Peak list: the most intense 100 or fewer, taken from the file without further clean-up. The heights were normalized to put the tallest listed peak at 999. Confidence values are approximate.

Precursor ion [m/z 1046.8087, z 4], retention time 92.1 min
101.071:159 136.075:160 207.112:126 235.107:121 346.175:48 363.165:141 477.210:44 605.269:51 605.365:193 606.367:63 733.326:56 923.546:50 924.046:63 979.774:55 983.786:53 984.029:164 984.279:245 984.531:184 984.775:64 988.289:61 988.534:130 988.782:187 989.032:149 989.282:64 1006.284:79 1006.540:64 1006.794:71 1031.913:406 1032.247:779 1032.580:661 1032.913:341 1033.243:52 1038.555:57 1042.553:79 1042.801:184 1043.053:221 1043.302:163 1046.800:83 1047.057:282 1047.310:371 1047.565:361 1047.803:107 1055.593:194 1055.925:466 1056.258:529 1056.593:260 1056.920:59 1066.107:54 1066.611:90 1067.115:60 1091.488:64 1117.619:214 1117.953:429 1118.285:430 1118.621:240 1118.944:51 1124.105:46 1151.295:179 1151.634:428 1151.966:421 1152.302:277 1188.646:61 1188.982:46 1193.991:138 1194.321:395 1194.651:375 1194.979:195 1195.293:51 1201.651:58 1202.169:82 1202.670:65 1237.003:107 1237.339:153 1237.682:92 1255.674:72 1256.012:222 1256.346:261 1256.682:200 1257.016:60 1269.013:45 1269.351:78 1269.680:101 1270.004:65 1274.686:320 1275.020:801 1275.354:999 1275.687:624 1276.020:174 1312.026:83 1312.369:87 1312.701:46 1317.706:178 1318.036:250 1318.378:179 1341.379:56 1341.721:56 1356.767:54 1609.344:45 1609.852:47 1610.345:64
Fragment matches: y5 605.365; y16^2 923.546; y19^2 1066.107; y28^3 1031.913; y29^3 1055.593; y30^3 1117.619; y31^3 1151.295; y32^3 1193.991; y34^3 1255.674; y35^3 1274.686; y36^4 988.289; b2 235.107; b3 363.165; b5 477.210; b6 605.269; b7 733.326; b10 1091.488; a2 207.112; p-NH3^4 1042.553; internal PFT 346.175; imm(Q) 101.071; imm(Y) 136.075; y5 M+1 606.367; y16^2 M+1 924.046; y36^4 M+1 988.534; y36^4 M+2 988.782; y36^4 M+3 989.032; y28^3 M+1 1032.247; y28^3 M+2 1032.580; y28^3 M+3 1032.913; p-NH3^4 M+1 1042.801; p-NH3^4 M+2 1043.053; p-NH3^4 M+3 1043.302; y29^3 M+1 1055.925; y29^3 M+2 1056.258; y29^3 M+3 1056.593; y19^2 M+1 1066.611; y19^2 M+2 1067.115; y30^3 M+1 1117.953; y30^3 M+2 1118.285; y30^3 M+3 1118.621; y31^3 M+1 1151.634; y31^3 M+2 1151.966; y31^3 M+3 1152.302; y32^3 M+1 1194.321; y32^3 M+2 1194.651; y32^3 M+3 1194.979; y34^3 M+1 1256.012; y34^3 M+2 1256.346; y34^3 M+3 1256.682; y35^3 M+1 1275.020; y35^3 M+2 1275.354; y35^3 M+3 1275.687
Assignment: YAQGGQQTWAPERPLVGVN(+0.98)GLDVTSLRPFDLVIPFTIK (prob. 0.98)
Modifications: deamidation on N19 | Molecular formula: C193H299N49O55 | Calculated monoisotopic mass: 4183.2106 Da | Precursor mass error: -1.2 ppm | Matched intensity: 74% | Bonds covered: 12 of 37 | Protein match: Filamin-A (FLNA, P21333) | Position in protein: 1763-1800 | Species: Homo sapiens

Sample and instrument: Organism: Homo sapiens. Precursors were fragmented using HCD.